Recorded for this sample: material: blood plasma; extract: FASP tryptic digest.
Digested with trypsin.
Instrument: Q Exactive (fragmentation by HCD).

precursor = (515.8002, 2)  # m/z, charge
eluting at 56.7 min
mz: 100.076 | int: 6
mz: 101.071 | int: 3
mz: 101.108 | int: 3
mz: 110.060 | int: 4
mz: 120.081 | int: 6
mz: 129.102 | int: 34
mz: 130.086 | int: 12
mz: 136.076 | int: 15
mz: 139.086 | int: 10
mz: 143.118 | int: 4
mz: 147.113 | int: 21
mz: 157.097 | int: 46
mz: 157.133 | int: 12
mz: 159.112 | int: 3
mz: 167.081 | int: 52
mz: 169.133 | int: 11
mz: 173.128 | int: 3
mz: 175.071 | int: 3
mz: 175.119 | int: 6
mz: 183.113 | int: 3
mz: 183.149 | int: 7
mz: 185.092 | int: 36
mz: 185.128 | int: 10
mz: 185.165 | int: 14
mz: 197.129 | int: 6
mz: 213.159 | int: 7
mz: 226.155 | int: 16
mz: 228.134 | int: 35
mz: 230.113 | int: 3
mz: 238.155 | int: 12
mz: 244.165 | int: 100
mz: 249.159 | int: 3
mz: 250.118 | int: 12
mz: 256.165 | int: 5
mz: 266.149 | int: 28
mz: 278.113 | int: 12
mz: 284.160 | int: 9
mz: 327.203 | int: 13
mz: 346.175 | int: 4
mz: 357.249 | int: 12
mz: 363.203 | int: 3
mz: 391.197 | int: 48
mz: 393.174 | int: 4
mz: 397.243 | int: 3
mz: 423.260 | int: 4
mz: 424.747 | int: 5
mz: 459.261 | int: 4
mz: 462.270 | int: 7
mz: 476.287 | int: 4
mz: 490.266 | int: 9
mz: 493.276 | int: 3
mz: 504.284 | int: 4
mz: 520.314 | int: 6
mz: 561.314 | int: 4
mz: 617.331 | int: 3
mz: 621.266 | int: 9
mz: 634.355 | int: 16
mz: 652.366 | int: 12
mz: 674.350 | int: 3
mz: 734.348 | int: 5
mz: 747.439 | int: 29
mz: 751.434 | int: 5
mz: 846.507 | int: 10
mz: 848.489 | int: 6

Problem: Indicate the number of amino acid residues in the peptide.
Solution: The peptide has 9 residues.

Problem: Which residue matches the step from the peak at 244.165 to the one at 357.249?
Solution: The observed gap, 113.084, agrees with the residue mass of leucine or isoleucine (L/I), 113.084.

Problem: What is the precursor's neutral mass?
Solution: (m/z − 1.00728) × 2 = 1029.586 Da.

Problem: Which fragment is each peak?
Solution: a1 at 101.071 | K immonium at 101.108 | F immonium at 120.081 | y1-H2O at 129.102 | y1-NH3 at 130.086 | y1 at 147.113 | y2-H2O at 226.155 | b2 at 228.134 | y2 at 244.165 | internal PTF at 346.175 | y3 at 357.249 | internal FTIP at 459.261 | b6 at 674.350

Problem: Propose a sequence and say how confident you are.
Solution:
* QVPTFTIPK (prob. 95%)